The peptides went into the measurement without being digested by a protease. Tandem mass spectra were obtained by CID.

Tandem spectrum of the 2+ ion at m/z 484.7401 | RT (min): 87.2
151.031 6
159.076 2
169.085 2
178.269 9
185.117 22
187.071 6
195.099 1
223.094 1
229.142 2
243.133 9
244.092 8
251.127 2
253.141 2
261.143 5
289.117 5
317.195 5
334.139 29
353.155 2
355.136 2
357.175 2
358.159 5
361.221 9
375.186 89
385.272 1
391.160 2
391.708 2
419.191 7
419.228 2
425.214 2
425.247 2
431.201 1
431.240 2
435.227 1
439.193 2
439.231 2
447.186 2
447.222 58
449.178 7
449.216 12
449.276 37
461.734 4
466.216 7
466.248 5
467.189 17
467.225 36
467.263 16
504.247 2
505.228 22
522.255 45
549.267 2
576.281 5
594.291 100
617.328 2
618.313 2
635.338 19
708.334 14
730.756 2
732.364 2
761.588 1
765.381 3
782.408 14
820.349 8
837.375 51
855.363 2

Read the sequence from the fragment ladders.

Given a precursor m/z of 484.7401 and a charge of 2+, the neutral mass equals 967.466 Da.

y series, reading in from the C-terminus, initial value water plus a proton (19.018):
y2 261.143: +242.125 = possibly E + L/I, or K + N
y3 375.186: +114.043 = N
y4 522.255: +147.069 = F
y5 635.338: +113.083 = L/I
y6 782.408: +147.070 = F
Taking the last y ion from MH+ leaves 186.06 = possibly W, or A + D, or E + G

b fragments, read from the N-terminus, starting with one proton (1.007):
b ion 187.071: +186.064 = possibly W, or A + D, or E + G
b ion 334.139: +147.068 = F
b ion 447.222: +113.083 = L/I
b ion 594.291: +147.069 = F
b ion 708.334: +114.043 = N
b ion 837.375: +129.041 = E
Spacing between the final b ion and MH+ minus water: 113.09 = L/I

Partial sequence: <gap 186.064>FLFNEL. Mass does not tell L from I, so L stands for either.

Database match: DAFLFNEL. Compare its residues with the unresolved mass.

- DA: calculated 186.064, observed 186.064
Peptide mass: 967.465 Da (calculated).

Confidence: very high, 99%
Peak labels: 159.076 = a2+, 187.071 = b2+, 243.133 = y2-H2O+, 244.092 = internal NE, 261.143 = y2+, 334.139 = b3+, 357.175 = y3-H2O+, 358.159 = y3-NH3+, 375.186 = y3+, 391.160 = internal FNE, 419.228 = a4+, 447.222 = b4+, 504.247 = y4-H2O+, 505.228 = y4-NH3+, 522.255 = y4+, 576.281 = b5-H2O+, 594.291 = b5+, 617.328 = y5-H2O+, 618.313 = y5-NH3+, 635.338 = y5+, 708.334 = b6+, 765.381 = y6-NH3+, 782.408 = y6+, 820.349 = b7-NH3+, 837.375 = b7+